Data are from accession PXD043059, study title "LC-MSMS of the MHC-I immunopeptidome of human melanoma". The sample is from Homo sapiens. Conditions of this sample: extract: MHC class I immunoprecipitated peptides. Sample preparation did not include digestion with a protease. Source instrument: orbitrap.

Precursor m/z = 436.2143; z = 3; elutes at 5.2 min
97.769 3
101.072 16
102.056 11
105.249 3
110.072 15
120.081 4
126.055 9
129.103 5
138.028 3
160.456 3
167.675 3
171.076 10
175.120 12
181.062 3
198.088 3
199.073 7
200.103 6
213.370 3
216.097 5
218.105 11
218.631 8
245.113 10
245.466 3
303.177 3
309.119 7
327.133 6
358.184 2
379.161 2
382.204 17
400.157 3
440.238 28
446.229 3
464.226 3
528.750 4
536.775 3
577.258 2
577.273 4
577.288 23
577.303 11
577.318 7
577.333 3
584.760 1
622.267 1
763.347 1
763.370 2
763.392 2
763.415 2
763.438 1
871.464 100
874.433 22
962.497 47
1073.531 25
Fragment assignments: y8 962.497, y3 440.238, y9-NH3 1073.531, y4 577.288, y7-NH3 874.433, y6++ 382.204, imm(Q) 101.072, imm(H) 110.072, y1 175.120, a1 102.056, b2-H2O 199.073, b3-H2O 327.133, internal QA 200.103, internal SQ 216.097, y2 303.177, y9-H2O++ 536.775, y7++ 446.229, internal SQ-H2O 198.088, y6 763.392
Leading candidate: ESQAQSVHHQR
Match confidence: 99%
Modifications: none | Formula: C52H83N21O19 | Monoisotopic mass: 1305.6174 Da | Precursor mass error: +2.8 ppm | Backbone bonds with an ion: 7 of 10 | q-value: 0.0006 | Measured neutral mass: 1305.621 Da